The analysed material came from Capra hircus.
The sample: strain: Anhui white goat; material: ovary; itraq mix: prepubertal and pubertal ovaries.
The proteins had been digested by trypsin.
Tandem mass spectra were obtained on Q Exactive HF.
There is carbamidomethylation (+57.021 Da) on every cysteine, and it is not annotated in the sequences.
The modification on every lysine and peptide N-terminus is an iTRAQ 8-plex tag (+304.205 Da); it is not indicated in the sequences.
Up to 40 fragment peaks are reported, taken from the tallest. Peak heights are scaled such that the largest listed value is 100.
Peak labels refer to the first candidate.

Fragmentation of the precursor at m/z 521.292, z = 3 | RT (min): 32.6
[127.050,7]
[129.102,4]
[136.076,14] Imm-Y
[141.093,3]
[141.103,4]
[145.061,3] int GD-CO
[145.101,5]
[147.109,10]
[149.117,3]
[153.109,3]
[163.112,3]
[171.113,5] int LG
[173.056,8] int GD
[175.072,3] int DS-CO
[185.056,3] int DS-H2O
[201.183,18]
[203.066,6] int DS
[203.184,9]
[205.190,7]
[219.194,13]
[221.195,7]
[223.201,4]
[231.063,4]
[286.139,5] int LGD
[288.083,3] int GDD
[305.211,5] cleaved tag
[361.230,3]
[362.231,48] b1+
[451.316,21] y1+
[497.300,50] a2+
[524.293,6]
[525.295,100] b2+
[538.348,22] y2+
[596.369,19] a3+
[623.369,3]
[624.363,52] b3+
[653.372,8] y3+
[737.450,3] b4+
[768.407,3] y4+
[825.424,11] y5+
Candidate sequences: {"GYVLGDDSK": "very high, 99%"}
PTMs: only the fixed ones; Chemical formula: C55[13C]14H112N16[15N]2O22; Monoisotopic mass: 1560.8609 Da; Explained intensity: 77%; Cleavages seen: 8 of 8; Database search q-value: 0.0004; From protein: Coagulation factor X (F10, A0A8C2RVP1); Species: Capra hircus; Neutral mass: 1560.854 Da